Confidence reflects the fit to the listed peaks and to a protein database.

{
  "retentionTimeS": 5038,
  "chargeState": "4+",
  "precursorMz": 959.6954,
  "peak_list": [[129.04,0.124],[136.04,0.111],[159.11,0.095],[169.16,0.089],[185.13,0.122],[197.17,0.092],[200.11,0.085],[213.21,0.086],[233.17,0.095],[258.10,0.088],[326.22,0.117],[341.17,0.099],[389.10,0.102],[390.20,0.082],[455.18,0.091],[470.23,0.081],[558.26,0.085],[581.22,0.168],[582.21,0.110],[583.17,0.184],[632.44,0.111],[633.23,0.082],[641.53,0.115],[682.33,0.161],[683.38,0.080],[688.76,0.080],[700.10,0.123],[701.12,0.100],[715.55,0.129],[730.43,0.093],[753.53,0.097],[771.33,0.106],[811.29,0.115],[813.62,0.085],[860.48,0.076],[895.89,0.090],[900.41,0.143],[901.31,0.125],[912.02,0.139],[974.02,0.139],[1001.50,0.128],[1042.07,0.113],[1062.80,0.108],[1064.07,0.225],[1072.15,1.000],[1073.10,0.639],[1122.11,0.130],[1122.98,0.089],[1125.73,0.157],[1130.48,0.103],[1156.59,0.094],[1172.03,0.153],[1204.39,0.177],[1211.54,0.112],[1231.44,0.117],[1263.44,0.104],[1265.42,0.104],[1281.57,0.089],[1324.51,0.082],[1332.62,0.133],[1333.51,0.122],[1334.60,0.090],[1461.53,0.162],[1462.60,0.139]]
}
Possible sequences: {"NW[Dioxidation]GSIKEAFSEIEAVPVEEQVETTETEATEEHGK": "moderate, 80%", "another sequence or form": "very low, 20%"}
Observed mass: 3834.752 Da
Peak identities:
m/z 129.04: y1-H2O
m/z 341.17: y3
m/z 470.23: y4
m/z 581.22: y5-H2O
m/z 641.53: b11^2
m/z 682.33: y6-H2O
m/z 683.38: y6-H2O isotope
m/z 771.33: y7
m/z 900.41: y8
m/z 974.02: y17^2
m/z 1001.50: y9
m/z 1072.15: y19^2
m/z 1130.48: y10
m/z 1231.44: y11
m/z 1263.44: b11-H2O
m/z 1281.57: b11
m/z 1332.62: y12
m/z 1333.51: y12 isotope
m/z 1461.53: y13
m/z 1462.60: y13 isotope

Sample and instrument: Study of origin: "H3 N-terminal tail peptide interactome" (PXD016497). Species: Xenopus laevis. Conditions of this sample: material: egg extract; extract: biotinylated H3.3 N-terminal tail peptide pull-down, streptavidin beads. For digestion, trypsin was used. Measured on Orbitrap Fusion (HCD). Fragment masses are of low resolution, good to about 0.5 m/z.